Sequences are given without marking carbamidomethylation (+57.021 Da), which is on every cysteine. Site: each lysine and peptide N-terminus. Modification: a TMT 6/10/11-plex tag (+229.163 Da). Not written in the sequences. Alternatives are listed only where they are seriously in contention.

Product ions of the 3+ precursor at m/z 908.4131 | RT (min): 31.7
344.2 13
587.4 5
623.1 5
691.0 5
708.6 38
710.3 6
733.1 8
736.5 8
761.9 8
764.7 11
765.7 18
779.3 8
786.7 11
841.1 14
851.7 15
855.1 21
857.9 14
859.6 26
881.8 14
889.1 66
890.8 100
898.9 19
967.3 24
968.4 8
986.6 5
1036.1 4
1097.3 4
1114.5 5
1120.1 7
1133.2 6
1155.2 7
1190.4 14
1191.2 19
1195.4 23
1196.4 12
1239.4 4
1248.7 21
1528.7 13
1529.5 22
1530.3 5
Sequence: QASAAQEAQEDGLPDTSS[Phospho]AAAADPL [0.40] / QASAAQEAQEDGLPDTS[Phospho]SAAAADPL [0.35] / QASAAQEAQEDGLPDT[Phospho]SSAAAADPL [0.10]
Localization is not certain.
From protein: Histone-lysine N-methyltransferase EHMT1 (EHMT1, Q9H9B1)
Organism: Homo sapiens
Precursor neutral mass: 2722.217 Da
What each peak is for the leading candidate:
- 344.2: y3
- 1195.4: y12
- 587.4: b4
- 986.6: b8
- 1114.5: b9
- 708.6: b12 2+
- 1528.7: b13
- 764.7: b13 2+
- 1155.2: b21 2+
- 1190.4: b22 2+
- 1196.4: y12 13C

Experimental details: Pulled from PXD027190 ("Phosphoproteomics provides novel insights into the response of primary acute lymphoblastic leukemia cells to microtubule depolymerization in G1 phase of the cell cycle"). The sample was taken from Homo sapiens. Conditions of this sample: strain: ALL-5 primary acute lymphoblastic leukemia cells; material: cells (G1 phase, elutriated); health: acute lymphoblastic leukemia; medium: Iscove's Modified Dulbecco's Medium with supplements; extract: phosphopeptide enriched (TiO2 and Fe-NTA). The protein sample was treated with trypsin for digestion. The mass spectrometer was Orbitrap Fusion Lumos. MS2 resolution: low (0.5 m/z tolerance).